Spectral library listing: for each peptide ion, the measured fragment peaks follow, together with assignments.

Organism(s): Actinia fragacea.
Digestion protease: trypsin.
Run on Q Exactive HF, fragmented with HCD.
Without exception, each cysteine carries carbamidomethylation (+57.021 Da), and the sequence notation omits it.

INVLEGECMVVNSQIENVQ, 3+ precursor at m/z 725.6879
101.072;13 <imm Q>
102.056;9 <imm E>
104.053;20 <imm M>
120.081;42
129.103;7
130.050;50 <y1-NH3>
133.043;10 <imm C(cam)>
136.076;15
147.077;100 <y1>
147.113;7
159.092;8
169.097;3
173.081;4
173.092;6
183.113;3
186.124;10 <NV-CO internal>
187.072;4 <EG internal>
202.082;5 <NS internal>
211.108;4 <b2-NH3>
213.160;4 <VL internal>
214.119;14 <NV internal>
215.139;6 <LE-CO internal>
216.098;7 <SQ internal>
226.083;3 <EN-H2O internal>
228.135;41 <b2>
229.119;4 <y2-NH3>
233.096;6
243.135;11 <LE internal>
244.093;10 <EN internal>
246.145;17 <y2>
294.145;4
327.203;35 <b3>
329.182;5 <SQI internal>
330.143;9 <NSQ internal>
343.160;6 <y3-NH3>
347.101;4 <GEC internal>
357.177;9 <IEN internal>
373.117;5
378.128;4
380.163;6
395.265;3
429.208;4 <VNSQ internal>
440.287;7 <b4>
443.224;6 <NSQI internal>
456.245;11 <NVLE internal>
569.329;8 <b5>
572.266;4
577.209;4
671.333;6
707.337;7
728.308;4
751.322;4
755.392;9 <b7>
768.353;6
785.377;7
805.320;4
819.342;3
824.411;5
914.425;4 <y8-NH3>
915.425;15 <b8>
1029.434;5 <b9-NH3>
1046.464;12 <b9>
1128.508;3 <b10-NH3>
1145.531;6 <b10>
Confidence: very strong, 99%

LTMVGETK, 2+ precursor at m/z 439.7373
101.072;7
102.056;12 <imm E>
104.053;50 <imm M>
106.050;11
110.072;11
115.087;12
120.081;48
125.108;12
127.087;8
129.103;100 <y1-H2O>
130.087;27 <y1-NH3>
136.076;23
142.123;41
143.082;10
143.118;10
147.113;50 <y1>
152.107;18
157.097;11 <VG internal>
158.093;7
169.134;15
173.129;7
175.119;15
185.056;9
185.165;15
186.124;8
187.145;81 <a2>
197.129;23 <b2-H2O>
201.124;9
203.122;22 <MV-CO internal>
205.101;12 <TM-CO internal>
210.803;8
215.139;47 <b2>
230.151;10 <y2-H2O>
231.117;14 <MV internal>
233.096;11 <TM internal>
244.166;18
246.127;7
248.161;63 <y2>
265.139;7
274.120;8
275.123;11
286.139;8 <VGE internal>
288.119;8 <GET internal>
328.170;10 <b3-H2O>
359.192;11 <y3-H2O>
361.220;10
387.187;8 <VGET internal>
402.247;6
416.214;7 <y4-H2O>
417.181;8 <MVGE internal>
421.228;30
422.209;35
434.225;73 <y4>
460.288;14
473.285;7
533.293;65 <y5>
620.353;8
646.322;8 <y6-H2O>
664.334;99 <y6>
735.378;11
755.456;12
765.379;62 <y7>
775.364;11
783.453;8
Confidence: very strong, 99%

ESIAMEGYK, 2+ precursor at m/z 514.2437
101.072;14
102.056;27 <a1>
104.053;10 <imm M>
110.072;28
117.103;9
120.081;40
126.055;10
129.103;61 <y1-H2O>
130.087;25 <y1-NH3>
133.043;37
136.076;40 <imm Y>
143.118;10
145.098;44
147.113;44 <y1>
155.082;10
157.134;9
167.082;10
171.077;30
173.092;71
173.129;17
175.119;35
189.087;36 <a2>
199.072;22 <b2-H2O>
201.124;17
217.082;44 <b2>
227.103;12
244.130;9
244.166;13
260.107;15
266.150;13
272.160;85 <SIA internal>
276.065;12
279.080;24
284.160;13
294.145;12
310.089;9
310.177;12 <y2>
312.156;31 <b3-H2O>
326.171;10
352.198;14
355.197;9
367.198;32 <y3>
369.225;74
375.134;19
379.187;18
383.192;19 <b4-H2O>
389.149;10 <AMEG internal>
415.219;9
462.231;23
478.232;13 <y4-H2O>
482.309;63
496.240;31 <y4>
496.278;9
583.346;12
597.335;40
622.261;45
627.281;47 <y5>
629.321;10
698.317;100 <y6>
757.366;89
785.409;13
811.397;13 <y7>
856.435;34
898.431;9 <y8>
Confidence: very strong, 99%

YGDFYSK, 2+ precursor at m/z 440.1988
101.072;6
102.056;6
104.054;3
105.066;4
110.072;8
119.050;7
120.081;37 <imm F>
129.066;3
129.103;27 <y1-H2O>
130.087;8 <y1-NH3>
131.082;2
136.076;100 <imm Y>
143.118;4
147.044;8
147.077;3
147.113;16 <y1>
155.082;7
156.077;5
159.092;3
169.134;2
171.077;3
171.113;3
171.150;5
173.129;4
175.119;9
183.077;3
183.113;3
185.165;2
187.145;3
193.097;4 <a2>
197.129;5
199.181;10
200.140;3
201.124;7
202.083;4
204.135;3
210.097;4
215.139;5
216.099;2
216.134;4 <y2-H2O>
218.150;3
221.092;3 <b2>
221.129;2
223.108;3 <YS-CO internal>
225.099;3
229.119;4
234.145;17 <y2>
235.109;3 <DF-CO internal>
240.135;3
244.166;27
251.103;2 <YS internal>
263.103;3 <DF internal>
283.144;3
320.125;8 <GDF internal>
367.223;3
397.208;8 <y3>
416.298;3
544.276;5 <y4>
594.288;4
633.357;3
653.327;7
659.301;4 <y5>
682.340;4
716.325;24 <y6>
Confidence: very strong, 99%

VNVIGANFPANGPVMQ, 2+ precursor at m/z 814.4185
101.071;18 <imm Q>
104.053;22 <imm M>
120.081;8 <imm F>
130.050;36 <y1-NH3>
136.076;6
147.077;98 <y1>
155.082;7 <GP internal>
169.134;14 <PV-CO internal>
186.124;8 <a2>
197.129;11 <PV internal>
201.124;9
209.959;7
214.119;91 <b2>
229.118;9
243.109;5 <GAN internal>
254.150;11 <GPV internal>
261.090;10 <y2-NH3>
278.117;100 <y2>
283.140;12 <PAN internal>
285.192;5 <a3>
297.120;12
313.187;76 <b3>
314.146;12
328.169;6 <PVM internal>
340.162;10 <PANG internal>
351.167;6
357.176;18
362.182;5
368.193;7 <NGPV internal>
385.190;9 <GPVM internal>
390.178;10 <GANF internal>
426.271;10 <b4>
437.213;5 <PANGP internal>
441.246;5
455.262;7
474.238;23 <y4>
482.206;6
491.261;13
503.262;9
508.287;13
509.305;6
519.256;23
531.259;19 <y5>
536.283;20 <PANGPV internal>
554.330;10 <b6>
555.351;14
577.802;6
602.329;5
645.300;11 <y6>
650.298;12
651.344;8 <b7-NH3>
667.324;14
668.371;10 <b7>
716.366;5
729.332;7
795.381;6
796.366;11 <y8-NH3>
798.416;16 <b8-NH3>
806.421;6
960.461;10 <y9>
1137.569;7 <b12-NH3>
1154.595;14 <b12>
1157.656;18
1217.643;33
Confidence: very strong, 99%

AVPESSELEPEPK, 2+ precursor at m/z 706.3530
101.072;5
102.056;6 <imm E>
110.072;5
129.103;25 <y1-H2O>
130.087;7 <y1-NH3>
133.043;4
136.076;22
143.118;43 <a2>
147.113;14 <y1>
148.060;9
169.134;6 <VP-CO internal>
171.113;15 <b2>
175.119;5
186.124;7
187.108;5
197.129;4 <VP internal>
199.108;43 <PE-CO internal>
201.033;6
204.134;5
210.029;7
214.118;7
218.060;18
226.119;10
226.155;9 <y2-H2O>
227.103;60 <PE internal>
240.135;5
244.166;65 <y2>
250.120;4
265.118;10
284.161;4
293.113;13
314.134;16 <PES internal>
383.157;4
470.261;52 <y4>
523.306;8
530.210;7 <PESSE internal>
581.294;5 <y5-H2O>
599.304;9 <y5>
612.293;14 <y11-H2O^2>
618.320;7
621.298;100 <y11^2>
643.291;6 <PESSEL internal>
712.388;15 <y6>
754.328;5
772.335;19
793.377;5
807.392;5
841.429;7 <y7>
928.461;18 <y8>
936.429;8
980.419;4
990.495;4
997.485;4 <y9-H2O>
998.424;10
1015.493;69 <y9>
1032.485;5
1088.607;4
1096.464;13
1118.636;4
1144.535;26 <y10>
1153.557;8
1195.538;4
1241.589;27 <y11>
1282.599;7
Confidence: very strong, 99%